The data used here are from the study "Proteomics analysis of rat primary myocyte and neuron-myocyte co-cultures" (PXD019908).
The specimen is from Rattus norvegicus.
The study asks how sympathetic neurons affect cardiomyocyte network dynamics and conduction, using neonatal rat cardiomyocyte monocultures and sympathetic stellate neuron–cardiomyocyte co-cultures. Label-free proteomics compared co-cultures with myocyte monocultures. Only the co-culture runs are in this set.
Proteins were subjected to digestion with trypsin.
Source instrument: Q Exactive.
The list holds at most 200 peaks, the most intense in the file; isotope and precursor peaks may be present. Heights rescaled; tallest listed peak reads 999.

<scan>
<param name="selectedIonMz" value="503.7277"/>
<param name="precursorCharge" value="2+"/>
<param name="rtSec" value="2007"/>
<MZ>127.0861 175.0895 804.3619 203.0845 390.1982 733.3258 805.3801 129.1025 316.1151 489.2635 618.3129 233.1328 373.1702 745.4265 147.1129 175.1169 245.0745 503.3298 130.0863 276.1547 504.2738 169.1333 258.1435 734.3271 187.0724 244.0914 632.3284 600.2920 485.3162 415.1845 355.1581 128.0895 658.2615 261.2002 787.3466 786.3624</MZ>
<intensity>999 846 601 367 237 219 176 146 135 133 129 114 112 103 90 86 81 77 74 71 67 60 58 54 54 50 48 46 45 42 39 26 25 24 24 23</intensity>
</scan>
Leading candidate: AMADEVNEK
Certainty: confident
Modified residues: none | Explained intensity: 66% | Cleavages seen: 7 of 8 | Neutral mass: 1005.441 Da | Order taken from the database: A1-M2
Assignments:
175.0895 a2
804.3619 y7
203.0845 b2
390.1982 y3
733.3258 y6
129.1025 y1-H2O
316.1151 int ADE
489.2635 y4
618.3129 y5
373.1702 y3-NH3
147.1129 y1
245.0745 int DE
130.0863 y1-NH3
276.1547 y2
258.1435 y2-H2O
734.3271 y6 iso1
187.0724 int AD
244.0914 int NE
600.2920 y5-H2O
415.1845 int ADEV
787.3466 y7-NH3
786.3624 y7-H2O